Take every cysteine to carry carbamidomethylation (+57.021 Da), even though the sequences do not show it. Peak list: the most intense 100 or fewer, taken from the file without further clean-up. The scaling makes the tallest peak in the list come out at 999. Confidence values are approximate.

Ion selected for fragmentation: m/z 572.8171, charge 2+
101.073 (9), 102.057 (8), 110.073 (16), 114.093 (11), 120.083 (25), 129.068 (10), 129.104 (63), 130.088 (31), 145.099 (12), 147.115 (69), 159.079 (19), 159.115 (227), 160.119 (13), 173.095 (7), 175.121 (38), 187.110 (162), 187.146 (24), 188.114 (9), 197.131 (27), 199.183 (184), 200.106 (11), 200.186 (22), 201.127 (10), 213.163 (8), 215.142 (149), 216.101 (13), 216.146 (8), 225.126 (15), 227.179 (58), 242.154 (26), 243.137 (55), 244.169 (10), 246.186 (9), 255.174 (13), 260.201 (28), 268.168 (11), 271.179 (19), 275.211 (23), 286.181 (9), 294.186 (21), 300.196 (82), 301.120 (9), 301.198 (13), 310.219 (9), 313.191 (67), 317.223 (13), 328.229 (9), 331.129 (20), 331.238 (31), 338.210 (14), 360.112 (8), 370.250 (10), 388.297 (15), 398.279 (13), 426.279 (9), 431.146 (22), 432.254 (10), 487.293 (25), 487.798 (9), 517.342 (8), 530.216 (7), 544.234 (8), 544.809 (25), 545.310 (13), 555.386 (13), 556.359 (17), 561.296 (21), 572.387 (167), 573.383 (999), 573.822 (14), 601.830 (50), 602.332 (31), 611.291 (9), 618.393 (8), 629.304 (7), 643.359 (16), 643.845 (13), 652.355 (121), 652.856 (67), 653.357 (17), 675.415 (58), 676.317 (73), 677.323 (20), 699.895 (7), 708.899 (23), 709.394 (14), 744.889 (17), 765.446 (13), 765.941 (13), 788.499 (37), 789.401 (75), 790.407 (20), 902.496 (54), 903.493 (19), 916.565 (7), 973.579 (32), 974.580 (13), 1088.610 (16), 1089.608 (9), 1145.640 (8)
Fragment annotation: [(147.115, "y1"), (246.186, "y2"), (317.223, "y3"), (432.254, "y4"), (561.296, "y5"), (676.317, "y6"), (902.496, "y8"), (243.137, "b2"), (129.104, "y1-H2O"), (130.088, "y1-NH3"), (300.196, "y3-NH3"), (225.126, "b2-H2O"), (338.210, "b3-H2O"), (102.057, "a1"), (215.142, "a2"), (328.229, "a3"), (360.112, "int. DED"), (431.146, "int. DEDA"), (216.146, "a2 13C"), (301.198, "y3-NH3 13C"), (677.323, "y6 13C"), (903.493, "y8 13C")]
First choice: EIIIDEDAVK, high
Molecular formula: C50H85N11O19
Calculated monoisotopic mass: 1143.6023 Da
Error: +15.1 ppm
Intensity explained: 19%
Observed mass: 1143.620 Da
Residues whose order the peaks leave open: E1-I2

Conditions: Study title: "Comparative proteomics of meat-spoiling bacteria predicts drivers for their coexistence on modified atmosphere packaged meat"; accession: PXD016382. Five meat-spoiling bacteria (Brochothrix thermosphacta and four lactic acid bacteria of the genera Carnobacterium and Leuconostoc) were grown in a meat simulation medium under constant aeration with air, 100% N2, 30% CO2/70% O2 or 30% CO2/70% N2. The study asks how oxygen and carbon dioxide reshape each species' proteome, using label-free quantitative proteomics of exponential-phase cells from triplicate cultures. Sample conditions: material: bacterial cells; medium: meat simulation medium; time: exponential growth phase. The proteins underwent trypsin digestion. Spectra from Q Exactive HF-X, fragmentation method HCD.